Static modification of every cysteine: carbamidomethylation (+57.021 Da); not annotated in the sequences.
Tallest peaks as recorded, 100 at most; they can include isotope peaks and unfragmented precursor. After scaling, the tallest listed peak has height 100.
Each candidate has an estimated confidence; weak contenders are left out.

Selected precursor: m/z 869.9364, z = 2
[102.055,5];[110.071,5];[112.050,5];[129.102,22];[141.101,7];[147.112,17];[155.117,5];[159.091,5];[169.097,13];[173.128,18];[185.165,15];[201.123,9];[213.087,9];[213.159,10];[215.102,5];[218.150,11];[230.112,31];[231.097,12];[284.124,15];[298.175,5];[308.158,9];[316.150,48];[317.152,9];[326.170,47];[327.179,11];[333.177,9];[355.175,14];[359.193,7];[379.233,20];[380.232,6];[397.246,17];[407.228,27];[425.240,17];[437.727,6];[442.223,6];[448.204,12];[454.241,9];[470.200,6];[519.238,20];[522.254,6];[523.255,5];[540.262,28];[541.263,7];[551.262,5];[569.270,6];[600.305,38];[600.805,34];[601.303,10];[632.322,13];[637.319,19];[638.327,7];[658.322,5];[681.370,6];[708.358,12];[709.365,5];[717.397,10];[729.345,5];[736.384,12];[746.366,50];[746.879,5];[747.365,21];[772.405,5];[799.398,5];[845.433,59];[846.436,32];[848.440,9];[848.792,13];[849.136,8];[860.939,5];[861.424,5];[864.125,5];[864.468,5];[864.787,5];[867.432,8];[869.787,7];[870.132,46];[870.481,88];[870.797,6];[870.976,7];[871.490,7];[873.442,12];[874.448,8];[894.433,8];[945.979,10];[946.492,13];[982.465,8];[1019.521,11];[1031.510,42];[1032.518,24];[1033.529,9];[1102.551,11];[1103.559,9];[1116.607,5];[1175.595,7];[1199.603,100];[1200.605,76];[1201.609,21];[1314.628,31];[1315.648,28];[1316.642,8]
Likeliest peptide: (pyro)-QLTVDPAWVNLADDAK, 99%
Modifications: cyclisation to pyroglutamate on the N-terminus; Precursor error: +0.5 ppm; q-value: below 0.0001; Precursor neutral mass: 1737.858 Da; Order taken from the database: Q1-T3
Labelled peaks: [(129.10, "y1-H2O"), (141.10, "int PA-CO"), (147.11, "y1"), (159.09, "W immonium"), (169.10, "int PA"), (201.12, "y2-NH3"), (213.09, "int DP"), (215.10, "int VD"), (218.15, "y2"), (284.12, "int DPA"), (298.18, "a3"), (308.16, "b3-H2O"), (316.15, "y3-NH3"), (317.15, "y3-NH3 M+1"), (326.17, "b3"), (333.18, "y3"), (355.18, "int PAW"), (397.25, "a4"), (407.23, "b4-H2O"), (425.24, "b4"), (448.20, "y4"), (454.24, "int PAWV"), (470.20, "int DPAW"), (519.24, "y5"), (522.25, "b5-H2O"), (540.26, "b5"), (541.26, "b5 M+1"), (600.31, "y11++"), (600.81, "y11++ M+1"), (601.30, "y11++ M+2"), (632.32, "y6"), (637.32, "b6"), (638.33, "b6 M+1"), (681.37, "int PAWVNL"), (708.36, "b7"), (709.37, "b7 M+1"), (729.35, "y7-NH3"), (746.37, "y7"), (747.37, "y7 M+1"), (845.43, "y8"), (846.44, "y8 M+1"), (860.94, "parent-H2O++"), (861.42, "parent-NH3++"), (894.43, "b8"), (1031.51, "y9"), (1032.52, "y9 M+1"), (1033.53, "y9 M+2"), (1102.55, "y10"), (1103.56, "y10 M+1"), (1199.60, "y11"), (1200.61, "y11 M+1"), (1201.61, "y11 M+2"), (1314.63, "y12")]

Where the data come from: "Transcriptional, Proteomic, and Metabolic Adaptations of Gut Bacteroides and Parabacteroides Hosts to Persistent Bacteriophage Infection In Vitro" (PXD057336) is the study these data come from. Digestion protease: trypsin. Instrument and fragmentation method: Orbitrap Exploris 480, HCD.